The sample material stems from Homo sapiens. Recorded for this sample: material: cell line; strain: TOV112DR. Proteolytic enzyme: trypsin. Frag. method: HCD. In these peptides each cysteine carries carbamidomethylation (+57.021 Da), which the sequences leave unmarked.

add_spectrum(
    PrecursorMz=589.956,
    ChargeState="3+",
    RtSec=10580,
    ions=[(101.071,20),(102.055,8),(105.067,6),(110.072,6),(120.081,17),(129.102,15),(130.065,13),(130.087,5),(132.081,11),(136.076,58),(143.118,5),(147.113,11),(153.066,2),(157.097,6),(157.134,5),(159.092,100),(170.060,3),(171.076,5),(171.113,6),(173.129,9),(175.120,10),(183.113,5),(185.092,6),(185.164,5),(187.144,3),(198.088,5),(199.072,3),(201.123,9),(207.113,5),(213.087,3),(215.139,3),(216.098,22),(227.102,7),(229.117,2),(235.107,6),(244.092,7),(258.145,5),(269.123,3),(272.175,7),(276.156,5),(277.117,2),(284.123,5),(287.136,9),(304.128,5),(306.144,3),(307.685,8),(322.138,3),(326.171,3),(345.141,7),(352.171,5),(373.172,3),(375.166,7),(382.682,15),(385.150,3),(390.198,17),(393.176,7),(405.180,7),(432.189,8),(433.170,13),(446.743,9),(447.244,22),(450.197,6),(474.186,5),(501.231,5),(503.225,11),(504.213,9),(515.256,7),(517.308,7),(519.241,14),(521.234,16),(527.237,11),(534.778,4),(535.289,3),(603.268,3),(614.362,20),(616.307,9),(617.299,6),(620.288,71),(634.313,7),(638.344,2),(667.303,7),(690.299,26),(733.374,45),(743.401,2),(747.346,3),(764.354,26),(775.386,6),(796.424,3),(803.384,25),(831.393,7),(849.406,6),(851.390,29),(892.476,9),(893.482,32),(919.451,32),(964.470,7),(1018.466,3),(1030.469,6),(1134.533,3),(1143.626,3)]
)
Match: QSAYALSQWITENEK
Confidence: high
Competing matches: nothing close
Modifications: none
Elemental formula: C78H118N20O27
Calculated mass: 1766.8475 Da
Bond coverage: 12 of 14
Order not shown by the fragments: Q1-S2, S7-Q8
Fragment matches: a1 = 101.071, immonium E = 102.055, y1-H2O = 129.102, y1-NH3 = 130.087, immonium Y = 136.076, y1 = 147.113, immonium W = 159.092, internal LS-CO = 173.129, internal LS-H2O = 183.113, internal IT-CO = 187.144, b2-H2O = 198.088, b2-NH3 = 199.072, internal LS = 201.123, internal AY-CO = 207.113, internal IT = 215.139, b2 = 216.098, internal AY = 235.107, internal EN = 244.092, y2-H2O = 258.145, b3-H2O = 269.123, y2 = 276.156, b3 = 287.136, internal SAY-H2O = 304.128, internal AYA = 306.144, internal SAY = 322.138, internal TEN = 345.141, y3-NH3 = 373.172, y3 = 390.198, internal SAYA = 393.176, b4-H2O = 432.189, b4-NH3 = 433.170, b4 = 450.197, internal TENE = 474.186, y4-H2O = 501.231, b5-H2O = 503.225, b5-NH3 = 504.213, y8-H2O²⁺ = 515.256, y4 = 519.241, b5 = 521.234, y5-NH3 = 603.268, b6-H2O = 616.307, b6-NH3 = 617.299, y5 = 620.288, b6 = 634.313, y6 = 733.374, b8-H2O = 831.393, b8 = 849.406, y7 = 919.451, b9-NH3 = 1018.466, y8-NH3 = 1030.469, y9 = 1134.533